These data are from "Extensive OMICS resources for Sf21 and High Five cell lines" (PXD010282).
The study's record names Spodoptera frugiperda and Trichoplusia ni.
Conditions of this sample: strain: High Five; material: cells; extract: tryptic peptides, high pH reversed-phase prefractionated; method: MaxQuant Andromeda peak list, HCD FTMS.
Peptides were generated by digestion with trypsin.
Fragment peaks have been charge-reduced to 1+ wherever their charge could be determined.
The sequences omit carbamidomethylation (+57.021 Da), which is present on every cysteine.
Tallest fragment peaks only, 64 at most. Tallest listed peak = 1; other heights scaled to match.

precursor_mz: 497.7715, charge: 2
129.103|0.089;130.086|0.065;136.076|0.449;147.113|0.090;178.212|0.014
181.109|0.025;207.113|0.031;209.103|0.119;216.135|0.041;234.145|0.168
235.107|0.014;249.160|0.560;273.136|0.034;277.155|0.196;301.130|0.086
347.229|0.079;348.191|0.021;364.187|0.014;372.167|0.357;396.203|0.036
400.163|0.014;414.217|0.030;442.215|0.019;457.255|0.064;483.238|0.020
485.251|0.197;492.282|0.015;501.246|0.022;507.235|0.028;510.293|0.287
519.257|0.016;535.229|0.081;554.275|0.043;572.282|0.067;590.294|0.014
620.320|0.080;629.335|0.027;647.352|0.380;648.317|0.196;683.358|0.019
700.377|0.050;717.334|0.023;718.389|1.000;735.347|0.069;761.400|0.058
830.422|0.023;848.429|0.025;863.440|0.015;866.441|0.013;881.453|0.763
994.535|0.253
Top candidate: LYAHYLSK
ID confidence: 0.99
PTMs: none; Chemical formula: C48H71N11O12; Theoretical neutral mass: 993.5284 Da; Precursor error: +0.1 ppm; Matched intensity: 94%; Protein: Dipeptidyl peptidase 3 (LOC113495042, A0A7E5VMK3); Residues: 79-86
Identified fragments: 129.10 is y1-H2O+; 130.09 is y1-NH3+; 136.08 is imm Y; 147.11 is y1+; 181.11 is AH-CO internal; 207.11 is YA-CO internal; 209.10 is AH internal; 216.14 is y2-H2O+; 234.15 is y2+; 235.11 is YA internal; 249.16 is a2+; 273.14 is HY-CO internal; 277.16 is b2+; 301.13 is HY internal; 347.23 is y3+; 348.19 is b3+; 364.19 is YLS internal; 372.17 is YAH internal; 414.22 is HYL internal; 457.26 is a4+; 485.25 is b4+; 492.28 is y4-H2O+; 501.25 is HYLS internal; 510.29 is y4+; 535.23 is YAHY internal; 620.32 is a5+; 629.34 is y5-H2O+; 647.35 is y5+; 648.32 is b5+; 700.38 is y6-H2O+; 718.39 is y6+; 761.40 is b6+; 830.42 is b7-H2O+; 848.43 is b7+; 863.44 is y7-H2O+; 881.45 is y7+; 994.54 is precursor+